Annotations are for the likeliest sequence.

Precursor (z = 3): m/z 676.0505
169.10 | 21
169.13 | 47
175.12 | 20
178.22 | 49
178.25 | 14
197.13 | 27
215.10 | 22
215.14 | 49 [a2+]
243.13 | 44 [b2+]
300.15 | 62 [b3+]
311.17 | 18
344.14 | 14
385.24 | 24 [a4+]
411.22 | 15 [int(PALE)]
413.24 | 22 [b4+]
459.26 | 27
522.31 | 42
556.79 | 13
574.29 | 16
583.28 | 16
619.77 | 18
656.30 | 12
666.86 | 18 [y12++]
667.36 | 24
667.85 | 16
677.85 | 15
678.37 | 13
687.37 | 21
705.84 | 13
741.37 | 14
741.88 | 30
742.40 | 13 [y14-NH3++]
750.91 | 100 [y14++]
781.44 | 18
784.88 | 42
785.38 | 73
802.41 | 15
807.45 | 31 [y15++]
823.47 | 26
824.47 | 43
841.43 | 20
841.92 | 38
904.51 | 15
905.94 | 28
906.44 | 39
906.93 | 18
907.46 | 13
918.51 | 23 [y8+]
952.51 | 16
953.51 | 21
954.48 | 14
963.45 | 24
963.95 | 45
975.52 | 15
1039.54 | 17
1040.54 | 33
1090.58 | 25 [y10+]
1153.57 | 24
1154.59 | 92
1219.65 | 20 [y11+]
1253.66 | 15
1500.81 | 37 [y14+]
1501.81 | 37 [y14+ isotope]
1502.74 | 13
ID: LEGIIPALETAHALAHLEK
Conf.: 0.90
Mods: none | Elemental formula: C92H152N24O27 | Calculated mass: 2025.1259 Da | Precursor error: +1.9 ppm | Matched intensity: 30% | Bond coverage: 8 of 18 | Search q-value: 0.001 | Observed mass: 2025.130 Da

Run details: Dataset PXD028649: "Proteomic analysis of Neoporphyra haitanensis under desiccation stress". Sample species: Pyropia haitanensis. Experimental condition: material: thalli; treatment: desiccation to 5% relative water content. Digested with trypsin. Acquisition: HCD on Orbitrap Fusion Lumos.